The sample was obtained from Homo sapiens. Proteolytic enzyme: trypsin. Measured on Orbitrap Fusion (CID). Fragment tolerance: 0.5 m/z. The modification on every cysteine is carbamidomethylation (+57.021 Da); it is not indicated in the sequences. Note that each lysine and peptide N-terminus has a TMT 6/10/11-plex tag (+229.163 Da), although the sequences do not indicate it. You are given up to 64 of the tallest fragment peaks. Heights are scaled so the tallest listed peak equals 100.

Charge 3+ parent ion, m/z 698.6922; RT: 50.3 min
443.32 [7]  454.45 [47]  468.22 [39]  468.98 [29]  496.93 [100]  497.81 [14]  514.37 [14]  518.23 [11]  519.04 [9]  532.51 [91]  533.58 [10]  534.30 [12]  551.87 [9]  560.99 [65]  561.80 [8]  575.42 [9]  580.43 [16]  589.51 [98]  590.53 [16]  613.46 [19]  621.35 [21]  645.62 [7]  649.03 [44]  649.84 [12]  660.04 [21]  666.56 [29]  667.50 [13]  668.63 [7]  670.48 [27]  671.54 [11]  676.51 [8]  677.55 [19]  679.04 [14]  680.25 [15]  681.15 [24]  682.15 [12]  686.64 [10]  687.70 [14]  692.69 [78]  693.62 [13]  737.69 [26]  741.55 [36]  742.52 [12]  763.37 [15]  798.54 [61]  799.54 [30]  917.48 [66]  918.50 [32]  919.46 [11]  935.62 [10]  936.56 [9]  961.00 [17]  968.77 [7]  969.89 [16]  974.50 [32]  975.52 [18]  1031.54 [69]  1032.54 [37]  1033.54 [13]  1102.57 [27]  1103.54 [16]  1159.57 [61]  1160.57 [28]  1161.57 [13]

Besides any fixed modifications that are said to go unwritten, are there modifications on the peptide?
No modifications to list.

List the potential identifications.
AAAAVGAGHGAGGPGAASSSGGAR (99%)

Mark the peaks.
y6 at 534.30, y7 at 621.35, y9 at 763.37, y11 at 917.48, y12 at 974.50, y13 at 1031.54, y14 at 1102.57, y15 at 1159.57, y16(2+) at 649.03, y17(2+) at 677.55, b3 at 443.32, b4 at 514.37, b5 at 613.46, b6 at 670.48, b8 at 798.54, b9 at 935.62, b9(2+) at 468.22, b10(2+) at 496.93, b11(2+) at 532.51, b12(2+) at 560.99, b13(2+) at 589.51, b15(2+) at 666.56, b17(2+) at 737.69, y14(2+) or b12-H2O(2+) at 551.87, y15(2+) or b13-H2O(2+) at 580.43, y19(2+) or b7 at 741.55, b6 M+1 at 671.54, b8 M+1 at 799.54, y11 M+1 at 918.50, y12 M+1 at 975.52, y13 M+1 at 1032.54, y14 M+1 at 1103.54, y15 M+1 at 1160.57

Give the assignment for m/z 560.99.
You are looking at b12(2+) at m/z 560.99, which corresponds to the first 12 residues (AAAAVGAGHGAG), charge 2+.

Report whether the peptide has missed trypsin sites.
Missed cleavages: none.

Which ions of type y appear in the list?
y6, y7, y9, y11, y12, y13, y14, y15, y16 and y17.